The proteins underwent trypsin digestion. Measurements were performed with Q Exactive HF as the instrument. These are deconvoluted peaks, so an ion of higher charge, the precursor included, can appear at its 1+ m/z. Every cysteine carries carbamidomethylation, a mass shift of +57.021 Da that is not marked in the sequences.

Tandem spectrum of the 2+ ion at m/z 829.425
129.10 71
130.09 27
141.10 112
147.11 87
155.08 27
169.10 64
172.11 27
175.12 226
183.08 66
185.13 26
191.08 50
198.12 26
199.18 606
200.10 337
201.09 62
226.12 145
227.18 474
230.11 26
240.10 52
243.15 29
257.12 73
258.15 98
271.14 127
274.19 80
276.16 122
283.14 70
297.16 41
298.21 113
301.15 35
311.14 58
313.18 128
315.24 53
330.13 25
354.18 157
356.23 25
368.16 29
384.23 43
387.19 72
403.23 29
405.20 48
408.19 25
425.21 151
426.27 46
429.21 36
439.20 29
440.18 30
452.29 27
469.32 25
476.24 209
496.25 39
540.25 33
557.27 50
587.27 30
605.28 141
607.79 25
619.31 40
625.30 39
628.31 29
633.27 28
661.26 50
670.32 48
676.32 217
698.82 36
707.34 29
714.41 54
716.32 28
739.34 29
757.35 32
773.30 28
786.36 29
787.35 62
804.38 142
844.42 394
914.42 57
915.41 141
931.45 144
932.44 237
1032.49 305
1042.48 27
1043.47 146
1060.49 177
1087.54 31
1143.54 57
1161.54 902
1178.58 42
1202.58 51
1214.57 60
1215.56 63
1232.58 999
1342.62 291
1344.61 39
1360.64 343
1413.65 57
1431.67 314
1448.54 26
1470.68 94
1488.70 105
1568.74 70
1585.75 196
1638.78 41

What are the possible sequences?
- LIAQATQQQAEAEEK (prob. 99%)

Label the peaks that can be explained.
ion	m/z
y1-H2O	129.10
y1-NH3	130.09
y1	147.11
AQ-CO internal	172.11
AE-H2O internal	183.08
IA internal	185.13
a2	199.18
AQ internal	200.10
AE internal	201.09
b2	227.18
TQ internal	230.11
QQ internal	257.12
y2-H2O	258.15
AQA internal	271.14
y2	276.16
QAT-H2O internal	283.14
b3	298.21
QAT internal	301.15
EAE internal	330.13
IAQA internal	384.23
y3-H2O	387.19
y3	405.20
b4	426.27
QATQ internal	429.21
y4	476.24
y5-H2O	587.27
y5	605.28
y11-H2O 2+	607.79
y6	676.32
y13-H2O 2+	707.34
y7-H2O	786.36
y7-NH3	787.35
y7	804.38
y8-H2O	914.42
y8-NH3	915.41
y8	932.44
y9-H2O	1042.48
y9-NH3	1043.47
y9	1060.49
y10-H2O	1143.54
y10	1161.54
y11-H2O	1214.57
y11-NH3	1215.56
y11	1232.58
y12-H2O	1342.62
y12	1360.64
y13-H2O	1413.65
y13	1431.67

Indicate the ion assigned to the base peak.
m/z 1232.58 corresponds to y11, i.e. the last 11 residues (ATQQQAEAEEK), charge 1+.

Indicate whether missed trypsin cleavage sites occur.
None present.

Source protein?
Large Ala/Glu-rich protein (SRIMR7_12445, A0ABY3YYP5), residues 1280 to 1294.